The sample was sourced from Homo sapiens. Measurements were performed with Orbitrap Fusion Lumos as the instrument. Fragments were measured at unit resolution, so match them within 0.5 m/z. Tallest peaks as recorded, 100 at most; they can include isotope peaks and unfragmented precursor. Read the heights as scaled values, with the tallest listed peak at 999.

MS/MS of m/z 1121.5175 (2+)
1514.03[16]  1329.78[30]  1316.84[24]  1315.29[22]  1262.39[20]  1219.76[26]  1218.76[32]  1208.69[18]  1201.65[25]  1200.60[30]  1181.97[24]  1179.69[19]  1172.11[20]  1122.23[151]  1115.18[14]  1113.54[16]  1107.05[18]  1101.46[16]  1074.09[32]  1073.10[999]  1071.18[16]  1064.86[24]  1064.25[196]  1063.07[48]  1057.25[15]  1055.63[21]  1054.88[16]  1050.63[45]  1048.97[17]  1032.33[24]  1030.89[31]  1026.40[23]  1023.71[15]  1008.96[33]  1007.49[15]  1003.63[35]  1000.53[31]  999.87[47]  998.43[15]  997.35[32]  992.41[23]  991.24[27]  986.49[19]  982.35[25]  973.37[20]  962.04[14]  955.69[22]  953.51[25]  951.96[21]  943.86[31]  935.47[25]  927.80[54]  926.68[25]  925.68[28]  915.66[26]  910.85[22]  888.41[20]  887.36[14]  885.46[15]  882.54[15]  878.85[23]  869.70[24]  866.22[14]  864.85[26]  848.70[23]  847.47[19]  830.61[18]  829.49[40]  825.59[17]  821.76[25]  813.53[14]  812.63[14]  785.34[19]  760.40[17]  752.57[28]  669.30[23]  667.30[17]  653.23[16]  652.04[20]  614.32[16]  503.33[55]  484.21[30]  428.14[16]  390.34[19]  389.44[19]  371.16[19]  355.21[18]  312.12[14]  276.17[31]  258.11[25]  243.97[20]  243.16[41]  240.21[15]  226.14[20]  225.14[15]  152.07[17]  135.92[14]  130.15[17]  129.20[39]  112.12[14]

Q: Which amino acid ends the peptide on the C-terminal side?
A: Residue: lysine (K).

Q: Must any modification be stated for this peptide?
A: Yes. On the peptide: phosphorylation on S3.

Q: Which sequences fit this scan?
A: IES(+79.97)QTQEEVRDSKENIEK (highly likely, 90%); alternatively IESQT(+79.97)QEEVRDSKENIEK (less likely, 10%)
The fragments leave the site open.

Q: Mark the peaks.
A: y2 = 276.17, y4 = 503.33, y16++ = 1000.53, b2 = 243.16, y1-H2O = 129.20, y2-H2O = 258.11, y7-H2O = 829.49, y10-NH3 = 1200.60, y11-NH3 = 1329.78, b3-H3PO4 = 312.12, b6-H3PO4 = 669.30, b9-H3PO4 = 1026.40, a8 = 997.35, y7-H2O isotope = 830.61, y10-NH3 isotope = 1201.65

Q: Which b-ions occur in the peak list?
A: b2.

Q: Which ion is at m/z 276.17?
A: The m/z 276.17 peak is y2, meaning the last 2 residues (EK), charge 1+.